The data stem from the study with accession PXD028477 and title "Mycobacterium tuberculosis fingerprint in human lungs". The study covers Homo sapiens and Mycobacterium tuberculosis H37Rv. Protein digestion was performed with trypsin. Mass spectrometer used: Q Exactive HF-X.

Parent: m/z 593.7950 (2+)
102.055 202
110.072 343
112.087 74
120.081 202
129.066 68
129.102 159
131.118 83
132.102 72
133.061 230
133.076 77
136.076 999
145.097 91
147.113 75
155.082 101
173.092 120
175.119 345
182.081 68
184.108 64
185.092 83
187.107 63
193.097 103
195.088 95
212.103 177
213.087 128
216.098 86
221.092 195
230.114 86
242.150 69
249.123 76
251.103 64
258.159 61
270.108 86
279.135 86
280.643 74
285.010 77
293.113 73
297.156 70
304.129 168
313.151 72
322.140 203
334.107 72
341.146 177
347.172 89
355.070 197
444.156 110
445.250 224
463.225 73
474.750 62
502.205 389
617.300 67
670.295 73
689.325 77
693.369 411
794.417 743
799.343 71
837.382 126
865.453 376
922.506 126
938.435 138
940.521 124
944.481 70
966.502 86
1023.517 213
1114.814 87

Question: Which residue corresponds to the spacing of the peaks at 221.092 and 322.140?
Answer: The gap equals 101.048 and corresponds to threonine (T), which has a residue mass of 101.048.

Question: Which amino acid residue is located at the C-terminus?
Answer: Arginine (R)

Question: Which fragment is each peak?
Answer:
y1 175.119
y4 445.250
y6 693.369
y7 794.417
y8 865.453
y9 966.502
y10 1023.517
b2 221.092
b3 322.140
y9-H2O^2+ 474.750
b3-H2O 304.129
a2 193.097
TA-CO internal 145.097
TA-H2O internal 155.082
TA internal 173.092
GTA-H2O internal 212.103
GTA internal 230.114
TF internal 249.123
FAQ internal 347.172
immonium R-NH3 112.087
immonium F 120.081
immonium Y 136.076

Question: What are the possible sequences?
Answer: YGTATTFAQAR
Confidence: 0.99

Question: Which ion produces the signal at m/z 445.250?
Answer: That peak, m/z 445.250, is y4: the last 4 residues (AQAR), charge 1+.

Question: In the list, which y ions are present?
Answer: y1, y4, y6, y7, y8, y9 and y10.